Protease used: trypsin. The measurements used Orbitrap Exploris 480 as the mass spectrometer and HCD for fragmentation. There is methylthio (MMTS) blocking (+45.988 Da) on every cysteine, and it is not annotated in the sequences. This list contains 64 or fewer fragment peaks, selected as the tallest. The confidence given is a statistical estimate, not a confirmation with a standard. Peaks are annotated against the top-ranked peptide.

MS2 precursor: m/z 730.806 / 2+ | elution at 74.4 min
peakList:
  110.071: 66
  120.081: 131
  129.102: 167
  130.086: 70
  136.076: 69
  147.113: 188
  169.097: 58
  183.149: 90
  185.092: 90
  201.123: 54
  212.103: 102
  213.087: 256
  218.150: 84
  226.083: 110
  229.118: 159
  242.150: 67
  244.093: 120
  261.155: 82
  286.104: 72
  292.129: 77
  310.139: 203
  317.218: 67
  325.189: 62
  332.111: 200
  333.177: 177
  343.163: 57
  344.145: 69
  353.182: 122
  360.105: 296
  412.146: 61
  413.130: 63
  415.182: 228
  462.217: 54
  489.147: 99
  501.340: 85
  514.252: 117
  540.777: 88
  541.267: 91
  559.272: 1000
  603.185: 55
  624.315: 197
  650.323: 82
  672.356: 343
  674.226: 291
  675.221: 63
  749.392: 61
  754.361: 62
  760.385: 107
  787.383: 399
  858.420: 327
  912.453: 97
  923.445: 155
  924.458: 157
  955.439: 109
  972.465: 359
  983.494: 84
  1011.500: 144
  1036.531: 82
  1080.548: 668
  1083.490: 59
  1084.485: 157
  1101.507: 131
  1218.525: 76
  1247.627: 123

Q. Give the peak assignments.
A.
147.113	y1 +K
333.177	y3 +GE
462.217	y4 +E
559.272	y5 +P
672.356	y6 +L
787.383	y7 +D
858.420	y8 +A
972.465	y9 +N
1101.507	y10 +E
360.105	b3 +(pyro)-QCV
489.147	b4 +E
603.185	b5 +N
674.226	b6 +A
129.102	y1-H2O
130.086	y1-NH3
541.267	y5-H2O
955.439	y9-NH3
1083.490	y10-H2O
1084.485	y10-NH3
332.111	a3
201.123	internal-VE-CO
226.083	internal-EN-H2O
229.118	internal-VE
244.093	internal-EN
343.163	internal-VEN

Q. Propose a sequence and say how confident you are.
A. {"(pyro)-QCVENADLPEGEK": "confident"}